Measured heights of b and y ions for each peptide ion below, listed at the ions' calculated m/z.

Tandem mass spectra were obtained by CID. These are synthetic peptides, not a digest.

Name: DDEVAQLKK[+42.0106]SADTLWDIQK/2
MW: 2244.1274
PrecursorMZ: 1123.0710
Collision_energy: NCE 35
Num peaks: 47
360.1038 5 b3
388.2554 12 y3
459.1722 7 b4
503.2824 24 y4
530.2093 8 b5
535.2798 4 b9++
545.2824 3 y9++
588.7984 4 y10++
614.3144 2 b11++
658.2679 10 b6
671.8279 8 b12++
673.8512 5 y11++
689.3617 37 y5
722.3517 11 b13++
737.8986 4 y12++
771.3519 30 b7
778.8937 6 b14++
802.4457 22 y6
858.4700 16 y14++
871.9334 9 b15++
893.9885 26 y15++
899.4469 11 b8
903.4935 79 y7
929.4469 10 b16++
943.5227 22 y16++
985.9889 7 b17++
1008.0440 68 y17++
1018.5204 23 y8
1050.0182 14 b18++
1065.5575 56 y18++
1069.5524 77 b9
1089.5575 39 y9
1156.5845 11 b10
1176.5895 80 y10
1227.6216 9 b11
1342.6486 71 b12
1346.6951 100 y11
1443.6962 4 b13
1474.7900 66 y12
1556.7803 22 b14
1587.8740 28 y13
1715.9326 4 y14
1742.8595 14 b15
1786.9697 5 y15
1857.8865 23 b16
1886.0382 2 y16
1970.9706 14 b17

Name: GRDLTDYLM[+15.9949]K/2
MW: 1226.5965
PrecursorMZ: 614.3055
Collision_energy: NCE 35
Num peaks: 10
294.1482 8 y2
329.1568 4 b3
507.7443 4 y8++
541.2527 4 b9++
570.2956 54 y4
658.3155 100 b6
821.3788 17 b7
899.4543 4 y7
934.4629 46 b8
1081.4983 17 b9

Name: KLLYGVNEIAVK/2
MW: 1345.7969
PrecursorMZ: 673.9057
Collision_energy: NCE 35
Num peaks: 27
242.1863 6 b2
246.1812 7 y2
317.2183 12 y3
337.1976 13 y6++
337.7154 6 b6++
355.2704 13 b3
430.3024 19 y4
459.2582 3 b8++
496.7742 5 y9++
515.8002 3 b9++
518.3337 29 b4
551.3188 3 b10++
553.3162 2 y10++
559.3450 3 y5
575.3552 5 b5
600.8530 3 b11++
609.8583 3 y11++
772.4564 13 y7
788.4665 2 b7
829.4778 90 y8
917.5091 21 b8
992.5411 99 y9
1030.5931 18 b9
1101.6302 33 b10
1105.6252 100 y10
1200.6987 37 b11
1218.7092 58 y11

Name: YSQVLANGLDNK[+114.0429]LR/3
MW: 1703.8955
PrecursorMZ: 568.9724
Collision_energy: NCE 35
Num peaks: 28
175.1190 5 y1
251.1026 15 b2
288.2030 10 y2
322.6956 4 y4++
379.1612 15 b3
380.2090 10 y5++
436.7511 5 y6++
465.2618 14 y7++
478.2296 19 b4
522.2833 45 y8++
530.3409 14 y3
557.8018 49 y9++
591.3137 14 b5
614.3439 44 y10++
644.3839 13 y4
662.3508 9 b6
663.8781 100 y11++
709.3572 3 b12++
727.9073 98 y12++
759.4108 23 y5
765.8992 2 b13++
771.4233 21 y13++
776.3937 5 b7
833.4152 3 b8
872.4948 3 y6
929.5163 5 y7
946.4993 1 b9
1061.5262 1 b10

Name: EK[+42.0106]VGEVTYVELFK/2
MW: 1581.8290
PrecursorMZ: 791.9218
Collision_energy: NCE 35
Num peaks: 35
294.1812 11 y2
300.1554 17 b2
342.6818 6 b6++
393.2056 3 b7++
399.2238 24 b3
399.7234 4 y6++
407.2653 7 y3
450.2473 1 y7++
456.2453 4 b4
474.7373 5 b8++
499.7815 2 y8++
524.2715 11 b9++
536.3079 40 y4
564.3028 10 y9++
585.2878 15 b5
592.8135 3 y10++
635.3763 23 y5
642.3477 27 y11++
645.3348 13 b11++
684.3563 15 b6
718.8690 13 b12++
727.4005 59 y12++
785.4039 3 b7
798.4396 32 y6
899.4873 92 y7
948.4673 12 b8
998.5557 63 y8
1047.5356 23 b9
1127.5983 14 y9
1176.5782 5 b10
1184.6198 100 y10
1283.6882 65 y11
1289.6624 6 b11
1436.7308 20 b12
1453.7937 17 y12

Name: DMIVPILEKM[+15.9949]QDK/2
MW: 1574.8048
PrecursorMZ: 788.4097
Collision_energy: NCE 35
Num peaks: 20
247.0747 13 b2
360.1588 31 b3
454.2313 2 y7++
459.2272 9 b4
537.2337 4 y4
556.2800 1 b5
559.2997 31 y9++
608.8339 12 y10++
657.8434 2 b11++
665.3287 15 y5
669.3640 1 b6
715.3569 3 b12++
730.8962 12 y12++
794.3713 2 y6
907.4553 11 y7
911.4907 3 b8
1020.5394 4 y8
1117.5922 100 y9
1216.6606 8 y10
1429.7065 2 b12

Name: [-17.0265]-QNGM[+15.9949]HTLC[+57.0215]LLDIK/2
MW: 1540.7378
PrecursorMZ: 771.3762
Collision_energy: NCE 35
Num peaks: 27
226.0822 1 b2
260.1969 45 y2
283.1037 3 b3
375.2238 16 y3
430.1391 4 b4
471.1838 3 b8++
488.3079 11 y4
527.7259 5 b9++
556.8102 12 y9++
567.1980 15 b5
584.2679 3 b10++
601.3920 14 y5
630.3279 6 y10++
641.7814 4 b11++
658.8387 10 y11++
668.2457 20 b6
698.3234 11 b12++
761.4226 32 y6
781.3298 10 b7
874.5067 32 y7
941.3604 17 b8
975.5543 36 y8
1054.4445 19 b9
1112.6133 15 y9
1167.5286 22 b10
1282.5554 100 b11
1395.6395 19 b12

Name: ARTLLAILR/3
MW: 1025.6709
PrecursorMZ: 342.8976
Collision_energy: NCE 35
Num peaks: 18
175.1190 5 y1
201.1472 22 y3++
221.6423 2 b4++
236.6657 53 y4++
278.1843 52 b5++
288.2030 52 y2
293.2078 15 y5++
313.7029 72 b6++
329.1932 1 b3
370.2449 40 b7++
400.2737 2 y7++
401.2871 72 y3
426.7869 9 b8++
442.2773 37 b4
472.3242 100 y4
555.3613 42 b5
585.4083 5 y5
626.3984 29 b6

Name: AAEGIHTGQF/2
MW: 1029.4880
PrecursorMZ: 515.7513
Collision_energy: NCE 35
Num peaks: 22
166.0863 54 y1
272.1241 15 b3
294.1448 9 y2
295.1401 2 y5++
329.1456 11 b4
340.6718 2 b7++
351.1663 8 y3
369.1825 12 b8++
380.1928 6 y7++
433.2118 94 b9++
442.2296 39 b5
444.7141 89 y8++
452.2140 35 y4
480.2327 26 y9++
579.2885 47 b6
589.2729 54 y5
680.3362 10 b7
702.3569 16 y6
737.3577 12 b8
759.3784 76 y7
865.4163 100 b9
888.4210 48 y8

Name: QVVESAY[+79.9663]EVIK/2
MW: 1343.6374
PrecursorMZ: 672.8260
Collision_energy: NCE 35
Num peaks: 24
228.1343 12 b2
260.1969 9 y2
327.2027 9 b3
359.2653 11 y3
366.1724 1 y5++
401.6909 4 y6++
445.2070 3 y7++
456.2453 9 b4
488.3079 20 y4
509.7283 26 y8++
543.2773 9 b5
559.2625 49 y9++
608.7967 9 y10++
614.3144 8 b6
731.3375 42 y5
802.3746 33 y6
857.3441 77 b7
889.4067 100 y7
986.3867 9 b8
1018.4493 36 y8
1085.4551 4 b9
1117.5177 44 y9
1198.5392 8 b10
1216.5861 3 y10

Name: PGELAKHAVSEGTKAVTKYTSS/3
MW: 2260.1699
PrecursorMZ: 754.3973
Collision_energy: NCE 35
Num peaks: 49
284.1241 12 b3
294.1296 2 y3
343.6714 2 y6++
393.2056 5 y7++
397.2082 16 b4
402.7218 5 b8++
452.2560 17 b9++
457.1929 5 y4
468.2453 12 b5
492.7717 10 y9++
495.7720 7 b10++
543.2955 7 y10++
560.2933 14 b11++
571.8062 16 y11++
585.2878 10 y5
588.8040 10 b12++
596.3402 28 b6
636.3275 14 y12++
639.3279 33 b13++
679.8436 22 y13++
686.3356 38 y6
703.3754 55 b14++
729.3777 19 y14++
733.3992 21 b7
738.8939 17 b15++
764.8963 7 y15++
785.4039 14 y7
788.4281 26 b16++
804.4363 12 b8
833.4258 100 y16++
838.9520 33 b17++
856.4411 31 y8
897.4733 28 y17++
903.5047 53 b9
932.9918 38 y18++
984.5360 40 y9
989.5338 19 y19++
990.5367 14 b10
1035.0549 16 b20++
1054.0552 3 y20++
1078.5709 7 b21++
1082.5659 10 y21++
1085.5837 3 y10
1119.5793 21 b11
1142.6052 5 y11
1176.6007 5 b12
1277.6484 5 b13
1358.6798 3 y13
1457.7482 2 y14

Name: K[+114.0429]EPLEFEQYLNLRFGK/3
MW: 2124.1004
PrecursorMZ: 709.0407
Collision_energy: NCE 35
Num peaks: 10
372.1878 5 b2
507.3038 2 y4
569.8220 1 y9++
620.3879 1 y5
734.4308 3 y6
828.9409 1 y13++
847.5148 2 y7
877.4672 100 y14++
941.9885 1 y15++
1010.5782 1 y8

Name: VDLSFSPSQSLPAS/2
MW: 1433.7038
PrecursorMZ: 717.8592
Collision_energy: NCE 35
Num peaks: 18
274.1397 20 y3
328.1867 2 b3
387.2238 3 y4
415.2187 3 b4
474.2558 3 y5
562.2871 23 b5
602.3144 5 y6
649.3192 18 b6
689.3464 100 y7
786.3992 43 y8
833.4039 2 b8
873.4312 50 y9
961.4625 5 b9
1020.4996 4 y10
1048.4945 2 b10
1107.5317 6 y11
1161.5786 48 b11
1258.6313 2 b12